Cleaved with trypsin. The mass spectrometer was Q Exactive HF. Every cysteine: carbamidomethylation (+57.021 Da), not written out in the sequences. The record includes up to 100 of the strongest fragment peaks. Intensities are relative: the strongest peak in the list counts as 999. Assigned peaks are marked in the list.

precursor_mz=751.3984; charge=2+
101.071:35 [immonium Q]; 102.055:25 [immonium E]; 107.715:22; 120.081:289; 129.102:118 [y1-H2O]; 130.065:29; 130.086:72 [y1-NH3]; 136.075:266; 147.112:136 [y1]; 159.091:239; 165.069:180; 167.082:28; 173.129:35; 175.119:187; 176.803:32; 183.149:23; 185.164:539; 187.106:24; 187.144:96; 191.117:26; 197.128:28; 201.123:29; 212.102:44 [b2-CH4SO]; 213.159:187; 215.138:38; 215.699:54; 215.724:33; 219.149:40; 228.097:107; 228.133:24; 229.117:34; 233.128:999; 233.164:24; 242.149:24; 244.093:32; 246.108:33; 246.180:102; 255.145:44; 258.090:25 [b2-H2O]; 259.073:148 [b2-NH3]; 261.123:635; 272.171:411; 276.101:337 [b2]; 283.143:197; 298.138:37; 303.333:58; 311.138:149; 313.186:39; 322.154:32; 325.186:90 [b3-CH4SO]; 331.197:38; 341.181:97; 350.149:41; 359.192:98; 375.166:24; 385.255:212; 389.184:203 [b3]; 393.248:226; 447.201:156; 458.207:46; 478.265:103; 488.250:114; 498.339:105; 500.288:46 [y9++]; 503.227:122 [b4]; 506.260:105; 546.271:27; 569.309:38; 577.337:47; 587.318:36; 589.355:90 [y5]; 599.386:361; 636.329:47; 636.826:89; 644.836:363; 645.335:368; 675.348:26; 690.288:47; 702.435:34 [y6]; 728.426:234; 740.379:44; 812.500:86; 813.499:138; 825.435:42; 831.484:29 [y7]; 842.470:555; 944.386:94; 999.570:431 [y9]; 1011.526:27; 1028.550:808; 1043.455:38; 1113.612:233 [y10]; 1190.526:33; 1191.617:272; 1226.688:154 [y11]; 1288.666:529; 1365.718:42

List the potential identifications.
{"M[+15.9949]QLNPAEISELIK": "near certain, 99%"}
Looks chimeric with: VIPYWNETILPR, charge 2, m/z 750.91; its peaks: y1 175.119, b2 213.159, y2 272.171, y3 385.255, y4 498.339, y5 599.386, y6 728.426, y7 842.470, y8 1028.550, y9 1191.617, y10 1288.666